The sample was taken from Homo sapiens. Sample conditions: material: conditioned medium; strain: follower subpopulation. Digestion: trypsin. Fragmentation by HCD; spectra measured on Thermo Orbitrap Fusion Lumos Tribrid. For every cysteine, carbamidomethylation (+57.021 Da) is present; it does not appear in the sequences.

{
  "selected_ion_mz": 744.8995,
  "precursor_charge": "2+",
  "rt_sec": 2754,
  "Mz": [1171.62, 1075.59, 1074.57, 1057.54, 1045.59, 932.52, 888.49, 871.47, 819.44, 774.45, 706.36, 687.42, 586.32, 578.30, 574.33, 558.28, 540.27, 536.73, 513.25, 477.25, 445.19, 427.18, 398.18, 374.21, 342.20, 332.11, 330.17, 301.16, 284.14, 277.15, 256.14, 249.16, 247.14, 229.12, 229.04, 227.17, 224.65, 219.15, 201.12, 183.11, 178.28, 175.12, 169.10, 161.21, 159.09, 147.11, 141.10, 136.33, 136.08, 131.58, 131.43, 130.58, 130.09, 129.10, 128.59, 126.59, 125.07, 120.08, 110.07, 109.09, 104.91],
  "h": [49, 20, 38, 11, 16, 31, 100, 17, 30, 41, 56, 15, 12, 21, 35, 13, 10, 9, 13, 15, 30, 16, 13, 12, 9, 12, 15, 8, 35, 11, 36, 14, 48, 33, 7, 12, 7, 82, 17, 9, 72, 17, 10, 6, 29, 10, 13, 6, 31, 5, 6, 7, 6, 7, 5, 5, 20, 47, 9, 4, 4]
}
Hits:
1. FVAPWNSLSLAQR [99%]
Molecular formula: C69H105N19O18 | Calculated mass: 1487.7885 Da | Mass error: -2.7 ppm | Explained intensity: 53% | Protein match: Metalloproteinase inhibitor 1 (TIMP1, P01033) | Observed mass: 1487.784 Da | Termini: one end was not made by the enzyme
Peak assignments:
y1 175.12
y3 374.21
y5 574.33
y6 687.42
y7 774.45
y8 888.49
y9 1074.57
y10 1171.62
y10^2+ 586.32
b2 247.14
y8-17 871.47
y9-17 1057.54
a2 219.15
internal-AP-28 141.10
internal-AP 169.10
internal-SL-18 183.11
internal-SL 201.12
internal-PW-28 256.14
internal-PW 284.14
internal-PWN 398.18
imm(F) 120.08
imm(W) 159.09